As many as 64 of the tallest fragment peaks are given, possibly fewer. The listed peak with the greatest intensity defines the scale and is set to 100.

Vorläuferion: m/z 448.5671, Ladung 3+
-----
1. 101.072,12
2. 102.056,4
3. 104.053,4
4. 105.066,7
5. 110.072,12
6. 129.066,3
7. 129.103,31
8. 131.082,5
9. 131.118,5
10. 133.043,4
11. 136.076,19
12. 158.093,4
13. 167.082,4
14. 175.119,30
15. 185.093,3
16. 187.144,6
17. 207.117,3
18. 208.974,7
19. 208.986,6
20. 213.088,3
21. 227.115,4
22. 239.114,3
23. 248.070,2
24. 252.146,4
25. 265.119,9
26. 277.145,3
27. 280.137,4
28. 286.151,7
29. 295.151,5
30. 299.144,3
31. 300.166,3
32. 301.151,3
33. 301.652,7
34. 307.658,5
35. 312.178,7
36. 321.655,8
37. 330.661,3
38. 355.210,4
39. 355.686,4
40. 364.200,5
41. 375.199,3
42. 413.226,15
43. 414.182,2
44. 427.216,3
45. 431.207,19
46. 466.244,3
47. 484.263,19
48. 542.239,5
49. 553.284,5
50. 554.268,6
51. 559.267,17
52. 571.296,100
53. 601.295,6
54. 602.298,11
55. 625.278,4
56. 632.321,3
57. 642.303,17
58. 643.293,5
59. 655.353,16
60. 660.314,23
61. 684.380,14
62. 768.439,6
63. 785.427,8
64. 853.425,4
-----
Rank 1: KGGGMQTISATHR
Estimated probability: 99%
Modified residues: none | Formula: C54H94N20O18S | Calculated monoisotopic mass: 1342.6776 Da | Explained intensity: 63% | Cleavages seen: 9 of 12 | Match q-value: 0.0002
Fragment assignments:
m/z 101.072: immonium Q
m/z 104.053: immonium M
m/z 110.072: immonium H
m/z 158.093: y1-17
m/z 175.119: y1
m/z 207.117: y3^2
m/z 239.114: internal-TH
m/z 277.145: y5-18^2
m/z 280.137: b6^2
m/z 286.151: y5^2
m/z 295.151: y2-17
m/z 300.166: b4
m/z 312.178: y2
m/z 321.655: b7-18^2
m/z 330.661: b7^2
m/z 413.226: y3
m/z 414.182: b5-17
m/z 431.207: b5
m/z 484.263: y4
m/z 542.239: b6-17
m/z 553.284: y5-18
m/z 554.268: y5-17
m/z 559.267: b6
m/z 571.296: y5
m/z 632.321: a7
m/z 642.303: b7-18
m/z 643.293: b7-17
m/z 660.314: b7
m/z 684.380: y6
m/z 785.427: y7

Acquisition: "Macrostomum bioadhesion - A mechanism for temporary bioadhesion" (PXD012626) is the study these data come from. In terms of species, the sample is from Macrostomum lignano. Sample conditions: strain: DV1; material: tail tissue; extract: deglycosylated. The peptides come from proteins digested with trypsin. Recorded with HCD fragmentation (instrument: Q Exactive).